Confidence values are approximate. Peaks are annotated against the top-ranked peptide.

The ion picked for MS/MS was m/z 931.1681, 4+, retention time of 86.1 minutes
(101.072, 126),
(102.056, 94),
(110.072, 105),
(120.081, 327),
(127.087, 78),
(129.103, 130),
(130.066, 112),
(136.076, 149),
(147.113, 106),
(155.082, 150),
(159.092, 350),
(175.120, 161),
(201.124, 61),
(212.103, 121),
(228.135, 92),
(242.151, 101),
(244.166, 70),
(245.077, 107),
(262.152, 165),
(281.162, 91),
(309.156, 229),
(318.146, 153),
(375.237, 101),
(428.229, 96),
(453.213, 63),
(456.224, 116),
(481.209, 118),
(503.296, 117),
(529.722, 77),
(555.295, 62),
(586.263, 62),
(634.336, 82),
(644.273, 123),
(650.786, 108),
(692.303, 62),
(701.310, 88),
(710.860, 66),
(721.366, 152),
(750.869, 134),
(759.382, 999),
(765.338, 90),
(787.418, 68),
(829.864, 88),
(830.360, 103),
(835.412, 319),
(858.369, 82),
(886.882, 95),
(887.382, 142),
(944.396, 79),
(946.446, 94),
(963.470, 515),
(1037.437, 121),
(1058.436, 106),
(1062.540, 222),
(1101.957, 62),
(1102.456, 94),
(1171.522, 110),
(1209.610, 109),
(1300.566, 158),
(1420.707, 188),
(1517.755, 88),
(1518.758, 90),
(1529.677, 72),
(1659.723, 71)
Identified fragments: 101.072 is imm. Q, 102.056 is imm. E, 110.072 is imm. H, 120.081 is imm. F, 136.076 is imm. Y, 159.092 is imm. W, 175.120 is y1, 201.124 is internal LS, 212.103 is internal PN, 228.135 is internal NL, 242.151 is internal QL, 245.077 is internal DE, 262.152 is y2, 309.156 is y5-NH3++, 375.237 is y3, 456.224 is internal PPNF, 503.296 is y4, 555.295 is internal PPNFV, 634.336 is y5, 710.860 is y12++, 721.366 is y6, 750.869 is y13-NH3++, 759.382 is y13++, 835.412 is y7, 946.446 is y8-NH3, 963.470 is y8, 1062.540 is y9, 1209.610 is y10, 1420.707 is y12, 1517.755 is y13, 1518.758 is y13 isotope
Proposed peptide: (+42.01)-GGYYYYHNLETQEGGWDEPPNFVQNSMQLSR
Confidence: very likely
Mods: acetylation on the N-terminus; Calculated mass: 3720.6216 Da; Precursor error: +5.8 ppm; Intensity explained: 64%; Protein: Ras GTPase-activating-like protein IQGAP1 (IQGAP1, P46940); Residues: 692-722; Species: Homo sapiens; Measured neutral mass: 3720.643 Da

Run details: Species: Homo sapiens. Conditions of this sample: material: bladder tissue; method: LC-MS/MS, Q Exactive HF. Proteolysis: trypsin. The method of fragmentation was HCD.